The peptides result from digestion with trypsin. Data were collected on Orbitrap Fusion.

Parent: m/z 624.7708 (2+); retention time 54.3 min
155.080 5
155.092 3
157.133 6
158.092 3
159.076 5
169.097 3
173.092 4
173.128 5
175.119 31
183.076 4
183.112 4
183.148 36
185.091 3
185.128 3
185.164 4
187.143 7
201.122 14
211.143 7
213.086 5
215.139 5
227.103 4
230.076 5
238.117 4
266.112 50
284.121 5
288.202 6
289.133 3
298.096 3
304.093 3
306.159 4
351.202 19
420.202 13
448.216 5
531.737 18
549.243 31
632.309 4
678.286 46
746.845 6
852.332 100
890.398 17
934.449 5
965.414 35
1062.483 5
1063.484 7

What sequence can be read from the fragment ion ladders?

The uncharged mass of the precursor at m/z 624.7708 (2+) is 1247.527 Da.

Start at 19.018 (water plus a proton) and follow the y series from the C-terminus:
y1 175.119: +156.101 = R
y2 306.159: +131.040 = M
y3 420.202: +114.043 = N
y4 549.243: +129.041 = E
y5 678.286: +129.043 = E
y? 852.332: +174.046 = a mass that would fit S + S
y? 965.414: +113.082 = L/I
Remaining mass between the last y ion and MH+: 283.12 = tentatively P + W, order unknown

Combined: [gap 283.12]L[gap 174.046]EENMR. These steps give only the mass of each gap. I and L are not distinguished.

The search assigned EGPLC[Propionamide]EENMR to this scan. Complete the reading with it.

EGP weighs 283.117, for the gap of 283.12.
C[Propionamide] weighs 174.046, for the gap of 174.046.
Peptide mass: 1247.527 Da (calculated).

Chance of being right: 90%
Peak labels: 155.080 [int(GP)], 158.092 [y1-NH3], 159.076 [a2], 175.119 [y1], 183.148 [int(PL-CO)], 211.143 [int(PL)], 266.112 [b3-H2O], 284.121 [b3], 289.133 [y2-NH3], 304.093 [int(C[Propionamide]E)], 306.159 [y2], 420.202 [y3], 531.737 [y8^2], 549.243 [y4], 678.286 [y5], 852.332 [y6], 965.414 [y7]